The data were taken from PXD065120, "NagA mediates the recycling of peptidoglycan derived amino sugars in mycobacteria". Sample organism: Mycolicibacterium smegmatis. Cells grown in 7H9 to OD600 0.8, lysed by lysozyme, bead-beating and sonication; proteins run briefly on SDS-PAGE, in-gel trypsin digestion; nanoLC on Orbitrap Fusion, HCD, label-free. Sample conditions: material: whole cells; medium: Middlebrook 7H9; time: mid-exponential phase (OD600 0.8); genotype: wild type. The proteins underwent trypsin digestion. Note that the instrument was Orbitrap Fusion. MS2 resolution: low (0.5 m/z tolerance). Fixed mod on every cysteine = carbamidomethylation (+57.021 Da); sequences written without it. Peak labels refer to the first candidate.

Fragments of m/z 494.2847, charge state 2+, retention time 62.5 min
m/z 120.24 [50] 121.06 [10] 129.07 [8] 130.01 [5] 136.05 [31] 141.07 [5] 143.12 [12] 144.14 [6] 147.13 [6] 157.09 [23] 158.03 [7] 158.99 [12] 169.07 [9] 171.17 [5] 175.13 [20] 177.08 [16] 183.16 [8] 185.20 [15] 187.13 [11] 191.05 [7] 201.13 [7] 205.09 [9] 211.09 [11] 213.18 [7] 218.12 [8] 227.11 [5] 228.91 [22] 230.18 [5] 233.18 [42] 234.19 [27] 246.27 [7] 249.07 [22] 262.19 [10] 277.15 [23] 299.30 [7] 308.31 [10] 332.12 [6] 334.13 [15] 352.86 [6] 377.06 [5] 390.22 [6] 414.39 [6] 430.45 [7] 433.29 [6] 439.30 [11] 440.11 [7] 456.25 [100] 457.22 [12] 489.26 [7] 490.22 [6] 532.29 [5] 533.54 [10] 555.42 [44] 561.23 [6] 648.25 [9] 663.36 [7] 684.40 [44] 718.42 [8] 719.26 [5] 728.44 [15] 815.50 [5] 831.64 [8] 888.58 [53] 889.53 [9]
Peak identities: [(175.13, "y1"), (246.27, "y2"), (456.25, "y4"), (228.91, "y4^2"), (555.42, "y5"), (684.40, "y6"), (888.58, "y8"), (157.09, "b2"), (433.29, "b4"), (532.29, "b5"), (439.30, "y4-NH3"), (129.07, "a2"), (120.24, "imm. F"), (457.22, "y4 iso1"), (889.53, "y8 iso1")]
Peptide call: VGFEVPLAR
Reliability: 99%
Molecular formula: C46H74N12O12
Monoisotopic mass: 986.5549 Da
Error: -0.1 ppm
Backbone bonds with an ion: 7 of 8
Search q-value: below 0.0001
Species: Mycolicibacterium smegmatis